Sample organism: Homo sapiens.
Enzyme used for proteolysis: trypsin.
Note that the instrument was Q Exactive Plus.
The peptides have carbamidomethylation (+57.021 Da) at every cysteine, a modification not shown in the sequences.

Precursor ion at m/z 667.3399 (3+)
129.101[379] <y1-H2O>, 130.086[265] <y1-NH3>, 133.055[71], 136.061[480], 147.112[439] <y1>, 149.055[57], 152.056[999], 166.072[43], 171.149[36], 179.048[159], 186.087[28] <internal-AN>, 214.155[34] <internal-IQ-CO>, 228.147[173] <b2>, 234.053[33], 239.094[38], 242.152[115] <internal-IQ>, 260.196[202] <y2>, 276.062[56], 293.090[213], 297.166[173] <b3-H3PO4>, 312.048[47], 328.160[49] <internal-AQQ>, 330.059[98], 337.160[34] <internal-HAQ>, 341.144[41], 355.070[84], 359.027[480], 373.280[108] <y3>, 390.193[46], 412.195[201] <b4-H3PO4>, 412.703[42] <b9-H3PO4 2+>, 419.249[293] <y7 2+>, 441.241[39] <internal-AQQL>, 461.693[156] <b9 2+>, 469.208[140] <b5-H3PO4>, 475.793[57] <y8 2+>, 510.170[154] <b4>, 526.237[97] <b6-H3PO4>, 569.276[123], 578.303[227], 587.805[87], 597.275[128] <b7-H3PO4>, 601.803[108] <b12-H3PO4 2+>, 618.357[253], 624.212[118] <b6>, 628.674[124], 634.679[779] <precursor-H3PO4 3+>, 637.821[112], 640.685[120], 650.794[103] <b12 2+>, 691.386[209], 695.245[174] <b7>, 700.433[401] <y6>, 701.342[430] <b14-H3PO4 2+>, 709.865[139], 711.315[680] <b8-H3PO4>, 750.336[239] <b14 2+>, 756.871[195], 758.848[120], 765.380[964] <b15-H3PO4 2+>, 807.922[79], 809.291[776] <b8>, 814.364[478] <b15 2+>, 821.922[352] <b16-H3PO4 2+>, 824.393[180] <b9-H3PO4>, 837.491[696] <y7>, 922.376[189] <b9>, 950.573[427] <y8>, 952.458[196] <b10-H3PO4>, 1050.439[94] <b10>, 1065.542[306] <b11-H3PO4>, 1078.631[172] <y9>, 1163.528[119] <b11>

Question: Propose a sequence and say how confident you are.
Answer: RAS(ph)DGGANIQLHAQQLLK (confident)